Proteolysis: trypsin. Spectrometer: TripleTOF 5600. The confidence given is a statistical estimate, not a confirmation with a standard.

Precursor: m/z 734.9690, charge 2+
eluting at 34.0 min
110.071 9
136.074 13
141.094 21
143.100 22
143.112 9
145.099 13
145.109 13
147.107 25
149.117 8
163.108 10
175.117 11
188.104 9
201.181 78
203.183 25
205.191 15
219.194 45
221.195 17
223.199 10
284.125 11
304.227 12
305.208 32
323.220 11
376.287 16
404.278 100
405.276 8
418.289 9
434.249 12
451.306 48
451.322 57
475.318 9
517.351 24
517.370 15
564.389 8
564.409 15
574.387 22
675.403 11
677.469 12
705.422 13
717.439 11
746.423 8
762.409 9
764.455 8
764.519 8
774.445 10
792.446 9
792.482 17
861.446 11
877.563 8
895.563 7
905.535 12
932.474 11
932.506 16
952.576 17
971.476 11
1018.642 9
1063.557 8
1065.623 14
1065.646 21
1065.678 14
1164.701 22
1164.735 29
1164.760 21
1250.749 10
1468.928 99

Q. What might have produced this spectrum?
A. (+304.21)-VLGMSLLK(+304.21) (secure, 99%)

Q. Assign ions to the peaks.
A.
- b(1)+, 404.278
- y(1)+, 451.322
- b(3)+, 574.387
- y(6)+, 952.576
- a(1)+, 376.287
- b(2)+, 517.370
- y(2)+, 564.409
- y(7)+, 1065.678
- b(4)+, 705.422
- b(6)+, 905.535
- b(5)-H2O+, 774.445
- b(7)+, 1018.642
- b(5)+, 792.446
- y(4)+, 764.519
- y(5)-H2O+, 877.563
- y(5)+, 895.563